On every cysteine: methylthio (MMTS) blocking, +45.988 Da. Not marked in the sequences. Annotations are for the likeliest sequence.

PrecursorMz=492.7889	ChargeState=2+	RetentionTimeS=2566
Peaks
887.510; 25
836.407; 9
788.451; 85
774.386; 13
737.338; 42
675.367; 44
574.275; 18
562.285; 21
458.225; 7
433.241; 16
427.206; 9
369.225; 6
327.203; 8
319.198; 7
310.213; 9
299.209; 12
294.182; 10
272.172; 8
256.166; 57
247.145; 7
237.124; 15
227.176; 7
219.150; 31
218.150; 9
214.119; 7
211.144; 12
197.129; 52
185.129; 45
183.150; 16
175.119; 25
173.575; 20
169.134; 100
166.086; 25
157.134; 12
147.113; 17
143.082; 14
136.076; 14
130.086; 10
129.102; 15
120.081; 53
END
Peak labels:
  147.113 y(1) +K
  218.150 y(2) +A
  319.198 y(3) +T
  433.241 y(4) +N
  562.285 y(5) +E
  675.367 y(6) +L
  788.451 y(7) +I
  197.129 b(2) +PV
  310.213 b(3) +I
  129.102 y(1)-H2O
  130.086 y(1)-NH3
  169.134 a(2)
  227.176 internal-IL
  458.225 internal-LENT
Top hit: PVILENTAK (prob. 99%)
Precursor error: -1.9 ppm; Share of listed intensity explained: 44%; Bonds covered: 7 of 8; Precursor neutral mass: 983.563 Da

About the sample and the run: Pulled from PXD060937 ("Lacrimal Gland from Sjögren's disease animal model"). Species: Mus musculus. Protease used: trypsin. How were the spectra acquired? On Orbitrap Fusion ETD, using HCD.